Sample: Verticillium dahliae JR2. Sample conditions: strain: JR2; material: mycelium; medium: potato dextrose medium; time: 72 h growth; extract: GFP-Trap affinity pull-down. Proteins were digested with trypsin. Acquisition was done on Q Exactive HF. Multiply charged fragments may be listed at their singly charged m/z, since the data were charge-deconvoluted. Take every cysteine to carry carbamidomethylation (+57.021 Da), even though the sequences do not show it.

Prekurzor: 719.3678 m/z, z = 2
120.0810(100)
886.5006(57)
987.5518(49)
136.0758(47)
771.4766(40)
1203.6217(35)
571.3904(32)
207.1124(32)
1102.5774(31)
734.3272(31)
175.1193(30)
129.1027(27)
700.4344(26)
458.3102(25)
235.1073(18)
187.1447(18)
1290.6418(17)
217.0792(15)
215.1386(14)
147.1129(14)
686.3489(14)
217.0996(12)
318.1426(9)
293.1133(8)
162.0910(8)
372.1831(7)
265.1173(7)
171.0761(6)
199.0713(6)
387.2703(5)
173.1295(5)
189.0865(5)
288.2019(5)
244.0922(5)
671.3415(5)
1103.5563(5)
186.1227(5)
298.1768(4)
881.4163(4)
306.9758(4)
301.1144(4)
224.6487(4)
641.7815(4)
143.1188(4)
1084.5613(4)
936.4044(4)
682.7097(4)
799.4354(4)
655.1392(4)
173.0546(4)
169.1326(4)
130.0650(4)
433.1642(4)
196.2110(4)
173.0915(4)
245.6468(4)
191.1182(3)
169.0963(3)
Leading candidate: FSTDTDAEIAVIR [very strong, 99%]
Chemical formula: C62H100N16O23
Calculated mass: 1436.7147 Da
Precursor mass error: +4.4 ppm
Backbone bonds with an ion: 12 of 12
Observed mass: 1436.721 Da
Residues the ladder does not order: none
Ion assignments:
120.0810(100) immonium F
886.5006(57) y8
987.5518(49) y9
136.0758(47) ?
771.4766(40) y7
1203.6217(35) y11
571.3904(32) y5
207.1124(32) a2
1102.5774(31) y10
734.3272(31) ?
175.1193(30) y1
129.1027(27) ?
700.4344(26) y6
458.3102(25) y4
235.1073(18) b2
187.1447(18) ?
1290.6418(17) y12
217.0792(15) ?
215.1386(14) ?
147.1129(14) ?
686.3489(14) ?
217.0996(12) b2-H2O
318.1426(9) b3-H2O
293.1133(8) ?
162.0910(8) ?
372.1831(7) ?
265.1173(7) ?
171.0761(6) int ST-H2O
199.0713(6) ?
387.2703(5) y3
173.1295(5) ?
189.0865(5) int ST
288.2019(5) y2
244.0922(5) ?
671.3415(5) ?
1103.5563(5) ?
186.1227(5) ?
298.1768(4) ?
881.4163(4) ?
306.9758(4) ?
301.1144(4) ?
224.6487(4) ?
641.7815(4) ?
143.1188(4) ?
1084.5613(4) y10-H2O
936.4044(4) ?
682.7097(4) ?
799.4354(4) ?
655.1392(4) ?
173.0546(4) ?
169.1326(4) ?
130.0650(4) ?
433.1642(4) b4-H2O
196.2110(4) ?
173.0915(4) ?
245.6468(4) ?
191.1182(3) ?
169.0963(3) ?